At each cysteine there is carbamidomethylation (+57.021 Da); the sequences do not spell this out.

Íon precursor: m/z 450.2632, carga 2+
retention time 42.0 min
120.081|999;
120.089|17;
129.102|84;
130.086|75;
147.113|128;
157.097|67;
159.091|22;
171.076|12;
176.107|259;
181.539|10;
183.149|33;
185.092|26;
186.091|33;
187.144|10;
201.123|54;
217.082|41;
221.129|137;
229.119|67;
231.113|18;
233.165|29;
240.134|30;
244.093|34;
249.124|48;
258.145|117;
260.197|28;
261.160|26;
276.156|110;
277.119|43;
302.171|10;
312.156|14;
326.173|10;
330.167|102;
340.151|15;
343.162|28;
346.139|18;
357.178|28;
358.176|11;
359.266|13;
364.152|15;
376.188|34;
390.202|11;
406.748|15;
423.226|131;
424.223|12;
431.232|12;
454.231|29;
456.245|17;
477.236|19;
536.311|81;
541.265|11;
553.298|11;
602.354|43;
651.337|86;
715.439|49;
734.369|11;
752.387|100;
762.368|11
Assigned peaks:
| m/z | ion |
|---|---|
| 147.113 | y1 +K |
| 260.197 | y2 +L |
| 359.266 | y3 +V |
| 602.354 | y5 +DQ |
| 715.439 | y6 +L |
| 406.748 | y7(2+) +P |
| 185.092 | b2 +SP |
| 541.265 | b5 +LDQ |
| 129.102 | y1-18 |
| 130.086 | y1-17 |
| 157.097 | a2 |
Proposed sequence: SPLDQVLK
ID confidence: highly likely, 90%
Competing matches: none found
Calculated mass: 898.5124 Da
Share of listed intensity explained: 15%
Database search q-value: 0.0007
Protein: PX domain-containing protein 1 (Pxdc1, Q8JZU6)
Residues: 130-137
Species: Mus musculus
Neutral mass: 898.512 Da
Order not shown by the fragments: D4-Q5
Likely also present: FTDLFEK (2+, m/z 450.23): b2 249.124, y2 276.156, b3 364.152, y3 423.226, b4 477.236, y4 536.311, y5 651.337, y6 752.387

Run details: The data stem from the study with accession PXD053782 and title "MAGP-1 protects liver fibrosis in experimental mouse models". In terms of species, the sample is from Mus musculus. Proteins were subjected to digestion with trypsin. The peptide ions were fragmented by HCD; the mass spectrometer was LTQ Orbitrap Elite.